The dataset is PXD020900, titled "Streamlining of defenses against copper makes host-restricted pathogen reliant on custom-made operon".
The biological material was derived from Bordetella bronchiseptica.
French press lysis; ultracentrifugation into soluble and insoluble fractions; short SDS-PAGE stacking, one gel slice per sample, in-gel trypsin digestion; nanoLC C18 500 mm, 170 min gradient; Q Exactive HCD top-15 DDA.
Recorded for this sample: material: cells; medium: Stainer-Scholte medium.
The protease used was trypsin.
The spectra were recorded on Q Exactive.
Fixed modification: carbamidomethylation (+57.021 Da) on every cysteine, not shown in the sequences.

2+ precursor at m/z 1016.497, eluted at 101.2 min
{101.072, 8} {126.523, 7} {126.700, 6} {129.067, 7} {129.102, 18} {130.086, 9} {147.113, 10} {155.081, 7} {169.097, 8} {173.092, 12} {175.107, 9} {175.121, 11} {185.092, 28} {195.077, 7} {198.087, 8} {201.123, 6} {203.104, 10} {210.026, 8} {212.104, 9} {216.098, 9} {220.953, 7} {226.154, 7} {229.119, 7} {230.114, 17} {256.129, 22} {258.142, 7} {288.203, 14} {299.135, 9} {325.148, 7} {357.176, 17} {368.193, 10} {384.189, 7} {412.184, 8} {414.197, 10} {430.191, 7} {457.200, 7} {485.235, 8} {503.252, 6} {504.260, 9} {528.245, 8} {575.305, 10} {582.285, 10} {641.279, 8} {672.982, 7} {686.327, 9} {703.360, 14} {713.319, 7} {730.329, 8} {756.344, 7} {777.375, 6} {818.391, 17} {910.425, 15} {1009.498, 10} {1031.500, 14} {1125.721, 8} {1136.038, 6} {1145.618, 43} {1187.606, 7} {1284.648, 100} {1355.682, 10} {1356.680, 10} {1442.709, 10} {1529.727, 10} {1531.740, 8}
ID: TTATQSSAPGVNVDQAEVEK (99%)
Modified residues: none | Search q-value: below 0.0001 | Source protein: Ubiquinone biosynthesis O-methyltransferase (ubiG, Q7WGT9) | Residues the ladder does not order: A3-Q5, G10-V11, N12-V13, E17-E19
Peak assignments: 1284.648 y12+ | 185.092 b2-H2O+ | 256.129 b3-H2O+ | 129.102 y1-H2O+ | 357.176 b4-H2O+ | 230.114 int(TQ) | 818.391 y7+ | 1031.500 y9+ | 703.360 y6+ | 173.092 int(TA) | 1356.680 y13+ isotope | 1442.709 y14+ | 575.305 y5+ | 203.104 b2+ | 1529.727 y15+ | 582.285 int(PGVNVD) | 147.113 y1+ | 414.197 int(VDQA) | 1355.682 y13+ | 368.193 int(PGVN) | 175.107 a2+ | 130.086 y1-NH3+ | 504.260 y4+ | 212.104 int(TQ-H2O) | 686.327 y6-NH3+ | 216.098 int(QS) | 730.329 b8-H2O+ | 485.235 b5-H2O+ | 169.097 int(AP) | 198.087 int(QS-H2O) | 101.072 imm. Q | 1187.606 y11+ | 229.119 int(EV) | 155.081 int(PG) | 258.142 y2-H2O+ | 201.123 int(EV-CO) | 503.252 b5+